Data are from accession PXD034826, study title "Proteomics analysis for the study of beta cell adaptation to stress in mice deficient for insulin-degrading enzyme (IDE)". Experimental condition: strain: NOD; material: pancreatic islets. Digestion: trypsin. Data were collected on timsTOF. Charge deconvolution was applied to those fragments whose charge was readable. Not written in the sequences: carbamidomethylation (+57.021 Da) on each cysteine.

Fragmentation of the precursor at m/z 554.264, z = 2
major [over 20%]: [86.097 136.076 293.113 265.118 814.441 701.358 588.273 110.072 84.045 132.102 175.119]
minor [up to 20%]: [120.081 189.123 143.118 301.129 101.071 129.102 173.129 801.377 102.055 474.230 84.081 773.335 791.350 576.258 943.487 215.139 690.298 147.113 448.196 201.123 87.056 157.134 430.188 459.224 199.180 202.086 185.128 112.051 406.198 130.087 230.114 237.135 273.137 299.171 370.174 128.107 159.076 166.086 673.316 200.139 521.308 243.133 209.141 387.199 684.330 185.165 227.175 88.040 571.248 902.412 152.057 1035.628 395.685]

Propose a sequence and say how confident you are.
HYFQNTQGL
ID confidence: near certain, 99%

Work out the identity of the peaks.
84.045 (imm(Q-NH3)), 86.097 (imm(L/I)), 87.056 (imm(N)), 101.071 (imm(Q)), 110.072 (imm(H)), 120.081 (imm(F)), 132.102 (y1), 136.076 (imm(Y)), 189.123 (y2), 273.137 (a2), 299.171 (y3-H2O), 301.129 (b2), 430.188 (b3-H2O), 448.196 (b3), 576.258 (b4), 690.298 (b5), 773.335 (b6-H2O), 791.350 (b6)

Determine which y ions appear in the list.
y1 and y2.